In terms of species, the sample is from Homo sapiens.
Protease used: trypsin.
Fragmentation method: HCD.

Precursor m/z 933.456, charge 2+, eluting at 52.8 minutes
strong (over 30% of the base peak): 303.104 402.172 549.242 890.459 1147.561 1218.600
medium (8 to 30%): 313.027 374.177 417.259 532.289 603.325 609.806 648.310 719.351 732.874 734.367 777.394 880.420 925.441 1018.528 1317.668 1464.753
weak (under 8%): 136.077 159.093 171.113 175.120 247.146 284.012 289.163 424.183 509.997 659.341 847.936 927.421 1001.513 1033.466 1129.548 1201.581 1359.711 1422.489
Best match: [Acetyl]-EMVFVAEQGVMADKNR
Chance of being right: 0.99
Next best: n/a
Theoretical neutral mass: 1864.8812 Da
Bonds covered: 15 of 15
Order taken from the database: none
Peaks accounted for: [(171.113, "int(VA)"), (175.120, "y1"), (247.146, "int(VF)"), (289.163, "y2"), (303.104, "b2"), (374.177, "a3"), (402.172, "b3"), (417.259, "y3"), (532.289, "y4"), (549.242, "b4"), (603.325, "y5"), (609.806, "y11 2+"), (648.310, "b5"), (659.341, "y12 2+"), (719.351, "b6"), (732.874, "y13 2+"), (734.367, "y6"), (847.936, "y15 2+"), (890.459, "y8"), (1018.528, "y9"), (1033.466, "b9"), (1129.548, "y10-H2O"), (1147.561, "y10"), (1201.581, "y11-NH3"), (1218.600, "y11"), (1317.668, "y12"), (1464.753, "y13")]